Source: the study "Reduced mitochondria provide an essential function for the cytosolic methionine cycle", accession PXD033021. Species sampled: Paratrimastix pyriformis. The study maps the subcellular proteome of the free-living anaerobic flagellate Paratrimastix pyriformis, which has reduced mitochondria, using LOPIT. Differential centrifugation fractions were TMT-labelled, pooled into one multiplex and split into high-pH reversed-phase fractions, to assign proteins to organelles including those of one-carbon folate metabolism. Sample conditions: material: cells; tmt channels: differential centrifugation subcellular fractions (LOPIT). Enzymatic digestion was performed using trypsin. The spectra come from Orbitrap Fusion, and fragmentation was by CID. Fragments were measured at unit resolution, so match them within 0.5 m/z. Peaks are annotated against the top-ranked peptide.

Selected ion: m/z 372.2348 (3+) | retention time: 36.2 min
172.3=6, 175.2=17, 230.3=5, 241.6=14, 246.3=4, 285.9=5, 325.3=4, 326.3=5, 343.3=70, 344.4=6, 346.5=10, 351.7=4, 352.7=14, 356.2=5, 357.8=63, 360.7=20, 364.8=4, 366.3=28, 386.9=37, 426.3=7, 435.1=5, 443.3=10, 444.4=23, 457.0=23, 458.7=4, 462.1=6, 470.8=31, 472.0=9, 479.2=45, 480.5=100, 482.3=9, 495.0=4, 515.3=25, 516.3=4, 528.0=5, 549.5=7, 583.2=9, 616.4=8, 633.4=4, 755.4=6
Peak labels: y(1) +R 175.2 | y(2) +A 246.3 | b(2) +[+229.1629]-LT 444.4 | b(3) +A 515.3 | b(4) +T 616.4 | b(7) 2+ +RPA 470.8 | y(3)-H2O 325.3 | y(3)-NH3 326.3 | y(3) or b(1) 343.3 | y(7) 2+ or b(5) 2+ 386.9 | parent-H2O 3+ 366.3 | b(3) iso1 516.3
Possible identities:
#1 [+229.1629]-LTATRPAR (prob. 99%)
Modifications: a TMT 6/10/11-plex tag on the N-terminus
Calculated monoisotopic mass: 1113.6821 Da
Mass error: +0.4 ppm
Matched intensity: 39%
Neutral mass: 1113.683 Da
Residues whose order the peaks leave open: L1-T2, R5-P6